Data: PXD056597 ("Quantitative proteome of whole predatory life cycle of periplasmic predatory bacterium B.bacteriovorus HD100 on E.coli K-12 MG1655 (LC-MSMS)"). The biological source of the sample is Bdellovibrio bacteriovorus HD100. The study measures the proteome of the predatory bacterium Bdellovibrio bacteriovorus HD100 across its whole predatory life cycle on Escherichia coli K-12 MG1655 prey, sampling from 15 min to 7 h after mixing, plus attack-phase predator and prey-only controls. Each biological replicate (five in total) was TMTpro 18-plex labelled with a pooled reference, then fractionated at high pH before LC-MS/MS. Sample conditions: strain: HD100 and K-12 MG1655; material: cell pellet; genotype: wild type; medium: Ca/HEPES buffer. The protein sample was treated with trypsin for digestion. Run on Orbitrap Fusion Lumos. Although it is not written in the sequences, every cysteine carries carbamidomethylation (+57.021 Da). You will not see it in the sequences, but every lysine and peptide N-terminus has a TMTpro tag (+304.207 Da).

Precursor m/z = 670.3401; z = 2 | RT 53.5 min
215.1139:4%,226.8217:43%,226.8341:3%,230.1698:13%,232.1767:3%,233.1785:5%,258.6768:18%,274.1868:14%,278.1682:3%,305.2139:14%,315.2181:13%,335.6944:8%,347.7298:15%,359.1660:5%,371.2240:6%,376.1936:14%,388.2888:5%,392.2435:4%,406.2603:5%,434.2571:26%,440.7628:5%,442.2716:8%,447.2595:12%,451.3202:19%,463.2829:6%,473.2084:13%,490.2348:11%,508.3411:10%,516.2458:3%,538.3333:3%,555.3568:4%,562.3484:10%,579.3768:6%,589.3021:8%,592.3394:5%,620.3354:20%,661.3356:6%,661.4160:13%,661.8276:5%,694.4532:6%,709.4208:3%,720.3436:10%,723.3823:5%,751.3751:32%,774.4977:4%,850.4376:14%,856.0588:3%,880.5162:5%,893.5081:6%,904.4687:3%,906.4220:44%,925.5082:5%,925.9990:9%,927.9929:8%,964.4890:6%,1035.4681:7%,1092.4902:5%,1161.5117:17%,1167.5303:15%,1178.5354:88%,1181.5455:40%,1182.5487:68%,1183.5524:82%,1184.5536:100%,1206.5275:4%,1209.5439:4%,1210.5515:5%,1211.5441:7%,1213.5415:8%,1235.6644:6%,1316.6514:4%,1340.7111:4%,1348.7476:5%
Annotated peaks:
ion	m/z
y4	376.19
y5 +N	490.23
y6 +V	589.30
y7 +M	720.34
y8 +W	906.42
b1 +E	434.26
b2 +W	620.34
b3 +M	751.38
b4 +V	850.44
b5 +N	964.49
y2-NH3	215.11
y4-NH3	359.17
y5-NH3	473.21
a1	406.26
a2	592.34
a3	723.38
precursor-H2O^2+	661.34
precursor-NH3^2+	661.83
tag ion	305.21
What it could be:
1) EWMVNGSGR (prob. 99%)
PTMs: only the fixed ones
Theoretical neutral mass: 1338.6675 Da
Cleavages seen: 5 of 8
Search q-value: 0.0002
Source protein: Uncharacterized protein (Bd2932, Q6MJ51)
Location: 998-1006
Another precursor seems to contribute: HLDLMTDADSRK, 3+, precursor 670.70. Ions: y1 451.32, b2 555.36, y3 694.45, y5 880.52, b9 1316.65, y9 1340.71